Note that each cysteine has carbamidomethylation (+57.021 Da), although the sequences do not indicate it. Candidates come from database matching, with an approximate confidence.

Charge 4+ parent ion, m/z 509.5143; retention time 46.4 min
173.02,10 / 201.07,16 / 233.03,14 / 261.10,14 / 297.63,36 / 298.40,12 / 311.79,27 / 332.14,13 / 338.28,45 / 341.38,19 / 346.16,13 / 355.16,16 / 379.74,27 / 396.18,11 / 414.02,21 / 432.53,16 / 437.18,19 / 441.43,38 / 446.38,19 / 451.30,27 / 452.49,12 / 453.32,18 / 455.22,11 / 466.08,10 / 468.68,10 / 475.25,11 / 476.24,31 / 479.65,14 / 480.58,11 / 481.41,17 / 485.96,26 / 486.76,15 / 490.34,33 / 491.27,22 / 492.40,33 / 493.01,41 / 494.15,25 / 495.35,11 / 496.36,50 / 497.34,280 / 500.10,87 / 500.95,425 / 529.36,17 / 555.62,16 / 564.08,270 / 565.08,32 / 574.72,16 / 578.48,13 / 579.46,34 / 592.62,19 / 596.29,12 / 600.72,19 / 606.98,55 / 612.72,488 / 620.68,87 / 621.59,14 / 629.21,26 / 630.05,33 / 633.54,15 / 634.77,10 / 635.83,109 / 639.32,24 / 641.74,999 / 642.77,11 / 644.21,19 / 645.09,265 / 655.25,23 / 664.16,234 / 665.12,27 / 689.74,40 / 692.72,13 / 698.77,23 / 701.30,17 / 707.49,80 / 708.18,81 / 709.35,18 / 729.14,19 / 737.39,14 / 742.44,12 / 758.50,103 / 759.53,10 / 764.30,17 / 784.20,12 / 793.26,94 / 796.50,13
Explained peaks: nothing assigned
Possible peptides: unassigned
Observed mass: 2034.028 Da

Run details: Species of origin: Homo sapiens. Sample details: genotype: G6PD site-specific acetyl-lysine K432; extract: in-gel trypsin digest of G6PD band. Enzyme: trypsin. Spectra were acquired by CID fragmentation; the instrument was LTQ Orbitrap. Expect fragment mass errors of up to 0.5 m/z.